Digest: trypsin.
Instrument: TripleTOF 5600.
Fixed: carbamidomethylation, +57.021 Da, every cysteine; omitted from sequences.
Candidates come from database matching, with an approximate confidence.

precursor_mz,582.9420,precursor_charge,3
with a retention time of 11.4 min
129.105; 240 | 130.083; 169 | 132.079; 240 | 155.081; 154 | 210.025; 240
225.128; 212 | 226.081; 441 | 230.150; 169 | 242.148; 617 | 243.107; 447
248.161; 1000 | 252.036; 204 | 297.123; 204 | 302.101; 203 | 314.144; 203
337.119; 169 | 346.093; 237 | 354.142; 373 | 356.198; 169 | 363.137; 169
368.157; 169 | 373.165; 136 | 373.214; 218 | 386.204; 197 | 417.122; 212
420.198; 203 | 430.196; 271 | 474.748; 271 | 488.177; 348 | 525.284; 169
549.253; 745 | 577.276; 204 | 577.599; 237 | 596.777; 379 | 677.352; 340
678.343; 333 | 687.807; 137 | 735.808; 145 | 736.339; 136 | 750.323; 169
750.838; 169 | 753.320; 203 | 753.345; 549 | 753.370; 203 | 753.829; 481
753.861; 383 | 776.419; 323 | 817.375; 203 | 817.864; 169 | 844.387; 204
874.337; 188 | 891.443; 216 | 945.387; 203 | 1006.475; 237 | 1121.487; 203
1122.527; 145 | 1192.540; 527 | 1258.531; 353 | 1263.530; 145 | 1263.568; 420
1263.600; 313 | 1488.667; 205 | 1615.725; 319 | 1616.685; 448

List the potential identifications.
- IQNQAADDDVKEGDTK [secure, 99%]

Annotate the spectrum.
ion	m/z
y1-H2O	129.105
y1-NH3	130.083
b2-NH3	225.128
y2-H2O	230.150
b2	242.148
internal-QN	243.107
y2	248.161
internal-ADD	302.101
internal-NQA	314.144
internal-DDD	346.093
b3	356.198
internal-ADDD	417.122
internal-KEGD	430.196
y5	549.253
parent-NH3^3	577.276
y11^2	596.777
y6	677.352
y13-NH3^2	687.807
b14^2	750.323
y14^2	753.345
y7	776.419
y15^2	817.375
y15^2 isotope	817.864
y8	891.443
y9	1006.475
y10	1121.487
y11	1192.540
y12	1263.568
y14-NH3	1488.667
y15-H2O	1615.725
y15-NH3	1616.685

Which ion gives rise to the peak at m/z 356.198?
Assignment for m/z 356.198: b3, i.e. the first 3 residues (IQN), charge 1+.